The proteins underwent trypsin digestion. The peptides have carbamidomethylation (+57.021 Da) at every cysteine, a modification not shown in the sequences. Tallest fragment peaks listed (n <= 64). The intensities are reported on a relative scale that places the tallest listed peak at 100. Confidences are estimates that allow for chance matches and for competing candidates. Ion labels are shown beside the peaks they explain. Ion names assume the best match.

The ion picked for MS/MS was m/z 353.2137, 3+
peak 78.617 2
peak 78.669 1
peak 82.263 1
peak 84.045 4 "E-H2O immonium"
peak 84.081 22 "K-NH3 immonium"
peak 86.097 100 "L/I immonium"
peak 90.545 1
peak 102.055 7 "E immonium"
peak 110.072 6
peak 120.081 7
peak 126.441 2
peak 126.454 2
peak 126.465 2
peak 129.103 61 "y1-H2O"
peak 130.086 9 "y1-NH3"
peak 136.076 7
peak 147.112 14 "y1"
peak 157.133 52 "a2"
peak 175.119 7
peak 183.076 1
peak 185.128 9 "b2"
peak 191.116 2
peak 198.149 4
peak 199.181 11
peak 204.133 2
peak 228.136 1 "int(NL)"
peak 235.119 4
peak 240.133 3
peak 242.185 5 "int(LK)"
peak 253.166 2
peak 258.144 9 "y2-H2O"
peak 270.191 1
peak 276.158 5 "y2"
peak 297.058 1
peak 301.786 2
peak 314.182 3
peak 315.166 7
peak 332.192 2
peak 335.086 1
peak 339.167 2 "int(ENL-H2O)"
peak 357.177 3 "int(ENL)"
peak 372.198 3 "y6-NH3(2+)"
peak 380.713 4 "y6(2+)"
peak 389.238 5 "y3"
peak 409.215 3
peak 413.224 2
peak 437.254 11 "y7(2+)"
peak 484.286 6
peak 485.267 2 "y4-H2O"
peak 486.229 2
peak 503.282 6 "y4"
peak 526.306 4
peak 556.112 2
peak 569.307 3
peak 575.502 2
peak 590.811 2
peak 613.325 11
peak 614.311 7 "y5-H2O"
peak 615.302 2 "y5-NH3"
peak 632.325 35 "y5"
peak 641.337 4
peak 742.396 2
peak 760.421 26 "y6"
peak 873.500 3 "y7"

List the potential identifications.
ALLKENLEK
Confidence: high
Alternative assignments: none in contention

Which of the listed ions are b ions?
b2.

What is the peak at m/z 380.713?
m/z 380.713 = y6(2+); the last 6 residues (KENLEK), charge 2+.

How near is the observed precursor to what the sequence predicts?
Error +1.3 ppm vs. calculated m/z 353.2132.